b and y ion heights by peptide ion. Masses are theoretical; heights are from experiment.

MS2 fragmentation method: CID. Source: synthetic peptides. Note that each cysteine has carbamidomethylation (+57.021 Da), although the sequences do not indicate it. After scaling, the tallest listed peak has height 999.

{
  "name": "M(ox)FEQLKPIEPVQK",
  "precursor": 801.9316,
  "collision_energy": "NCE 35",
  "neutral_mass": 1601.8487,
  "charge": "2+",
  "peakList": [[275.171, 94, "y(2)"], [295.111, 94, "b(2)"], [405.740, 31, "y(7)^2+"], [424.154, 187, "b(3)"], [471.293, 905, "y(4)"], [552.212, 219, "b(4)"], [590.358, 94, "y(10)^2+"], [600.335, 125, "y(5)"], [615.315, 62, "b(10)^2+"], [654.880, 62, "y(11)^2+"], [665.296, 624, "b(5)"], [713.419, 31, "y(6)"], [728.879, 125, "b(12)^2+"], [793.391, 406, "b(6)"], [810.472, 999, "y(7)"], [938.567, 531, "y(8)"], [1003.528, 125, "b(8)"], [1051.651, 219, "y(9)"], [1132.571, 593, "b(9)"], [1179.710, 94, "y(10)"], [1308.752, 31, "y(11)"], [1328.692, 187, "b(11)"], [1456.750, 62, "b(12)"]]
}

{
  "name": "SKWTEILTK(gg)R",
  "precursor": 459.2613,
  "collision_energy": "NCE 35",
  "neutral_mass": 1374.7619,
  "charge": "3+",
  "peakList": [[175.119, 50, "y(1)"], [201.610, 30, "b(3)^2+"], [216.134, 110, "b(2)"], [259.656, 130, "y(3)^2+"], [316.198, 400, "y(4)^2+"], [373.198, 250, "b(6)^2+"], [402.214, 60, "b(3)"], [417.257, 260, "y(2)"], [429.740, 220, "b(7)^2+"], [437.261, 50, "y(6)^2+"], [480.263, 50, "b(8)^2+"], [487.785, 20, "y(7)^2+"], [503.261, 30, "b(4)"], [518.305, 999, "y(3)"], [580.825, 190, "y(8)^2+"], [601.332, 30, "b(9)^2+"], [631.389, 609, "y(4)"], [632.304, 500, "b(5)"], [744.473, 50, "y(5)"], [745.388, 420, "b(6)"], [858.472, 50, "b(7)"]]
}

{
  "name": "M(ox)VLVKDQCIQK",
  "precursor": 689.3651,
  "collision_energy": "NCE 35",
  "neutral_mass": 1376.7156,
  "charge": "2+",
  "peakList": [[247.111, 260, "b(2)"], [275.171, 90, "y(2)"], [351.696, 10, "b(6)^2+"], [360.195, 579, "b(3)"], [388.255, 60, "y(3)"], [396.189, 20, "y(6)^2+"], [415.726, 10, "b(7)^2+"], [459.264, 220, "b(4)"], [460.237, 130, "y(7)^2+"], [495.741, 80, "b(8)^2+"], [509.771, 120, "y(8)^2+"], [548.286, 210, "y(4)"], [552.283, 30, "b(9)^2+"], [566.313, 519, "y(9)^2+"], [587.359, 60, "b(5)"], [615.847, 100, "y(10)^2+"], [616.312, 80, "b(10)^2+"], [676.345, 629, "y(5)"], [702.385, 240, "b(6)"], [791.372, 729, "y(6)"], [830.444, 80, "b(7)"], [919.467, 999, "y(7)"], [990.475, 100, "b(8)"], [1018.535, 609, "y(8)"], [1103.559, 190, "b(9)"], [1131.619, 400, "y(9)"], [1230.688, 40, "y(10)"], [1231.617, 130, "b(10)"]]
}